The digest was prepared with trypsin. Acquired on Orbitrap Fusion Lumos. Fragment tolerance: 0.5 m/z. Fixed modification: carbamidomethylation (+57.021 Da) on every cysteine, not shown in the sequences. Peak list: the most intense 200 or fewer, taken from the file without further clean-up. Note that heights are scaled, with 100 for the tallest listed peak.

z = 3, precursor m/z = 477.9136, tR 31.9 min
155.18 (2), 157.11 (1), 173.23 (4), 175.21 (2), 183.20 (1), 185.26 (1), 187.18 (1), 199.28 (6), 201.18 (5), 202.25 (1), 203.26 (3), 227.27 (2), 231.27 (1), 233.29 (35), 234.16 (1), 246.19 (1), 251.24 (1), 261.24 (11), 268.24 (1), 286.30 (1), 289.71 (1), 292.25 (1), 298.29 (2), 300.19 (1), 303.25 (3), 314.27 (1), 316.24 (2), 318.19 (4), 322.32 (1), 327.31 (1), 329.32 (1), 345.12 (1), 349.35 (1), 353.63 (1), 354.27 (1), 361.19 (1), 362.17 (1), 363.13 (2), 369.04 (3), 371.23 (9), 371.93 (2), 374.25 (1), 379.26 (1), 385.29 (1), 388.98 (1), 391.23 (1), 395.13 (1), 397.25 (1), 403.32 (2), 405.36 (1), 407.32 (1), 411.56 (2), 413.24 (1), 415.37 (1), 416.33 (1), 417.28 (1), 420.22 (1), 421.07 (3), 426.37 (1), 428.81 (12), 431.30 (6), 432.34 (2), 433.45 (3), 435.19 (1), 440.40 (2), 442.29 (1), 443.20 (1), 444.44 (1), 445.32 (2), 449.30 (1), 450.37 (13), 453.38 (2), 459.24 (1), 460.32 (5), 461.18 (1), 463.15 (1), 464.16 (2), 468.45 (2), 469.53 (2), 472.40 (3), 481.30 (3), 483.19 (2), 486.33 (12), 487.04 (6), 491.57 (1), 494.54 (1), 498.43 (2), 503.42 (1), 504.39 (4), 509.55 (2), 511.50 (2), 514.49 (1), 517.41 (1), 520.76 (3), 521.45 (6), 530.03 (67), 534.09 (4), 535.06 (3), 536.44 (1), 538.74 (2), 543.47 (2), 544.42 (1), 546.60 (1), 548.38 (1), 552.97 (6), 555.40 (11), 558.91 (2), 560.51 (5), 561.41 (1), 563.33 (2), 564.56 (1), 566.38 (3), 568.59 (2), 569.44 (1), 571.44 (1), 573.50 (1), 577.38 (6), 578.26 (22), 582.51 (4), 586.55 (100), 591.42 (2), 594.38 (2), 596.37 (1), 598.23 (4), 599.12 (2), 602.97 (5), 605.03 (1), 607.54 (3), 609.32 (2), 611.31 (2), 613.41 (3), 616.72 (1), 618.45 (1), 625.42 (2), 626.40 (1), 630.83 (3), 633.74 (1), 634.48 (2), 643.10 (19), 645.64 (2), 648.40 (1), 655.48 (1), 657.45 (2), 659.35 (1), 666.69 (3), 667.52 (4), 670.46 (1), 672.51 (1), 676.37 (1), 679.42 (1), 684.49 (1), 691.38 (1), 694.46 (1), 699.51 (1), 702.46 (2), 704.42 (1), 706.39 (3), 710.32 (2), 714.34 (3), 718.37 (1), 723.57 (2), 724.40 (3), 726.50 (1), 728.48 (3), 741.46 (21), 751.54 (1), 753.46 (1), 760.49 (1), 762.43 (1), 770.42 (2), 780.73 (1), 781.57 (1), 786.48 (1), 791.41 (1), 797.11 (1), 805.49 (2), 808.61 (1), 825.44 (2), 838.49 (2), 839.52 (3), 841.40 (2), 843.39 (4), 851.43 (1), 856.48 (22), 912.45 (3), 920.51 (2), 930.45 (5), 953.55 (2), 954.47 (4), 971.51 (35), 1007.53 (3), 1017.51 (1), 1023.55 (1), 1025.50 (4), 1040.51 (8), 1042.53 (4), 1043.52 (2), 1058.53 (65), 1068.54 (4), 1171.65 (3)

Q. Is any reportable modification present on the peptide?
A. No reportable modification.

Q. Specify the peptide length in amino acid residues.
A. 11 residues in total.

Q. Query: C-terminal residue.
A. It is lysine (K).

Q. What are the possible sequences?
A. FLLSDDYQFRK - 0.99

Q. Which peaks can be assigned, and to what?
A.
- y_2, 303.25
- y_3, 450.37
- y_4, 578.26
- y_5, 741.46
- y_5^2, 371.23
- y_6, 856.48
- y_6^2, 428.81
- y_7, 971.51
- y_7^2, 486.33
- y_8, 1058.53
- y_8^2, 530.03
- y_9, 1171.65
- y_9^2, 586.55
- y_10^2, 643.10
- b_2, 261.24
- y_8-H2O, 1040.51
- a_2, 233.29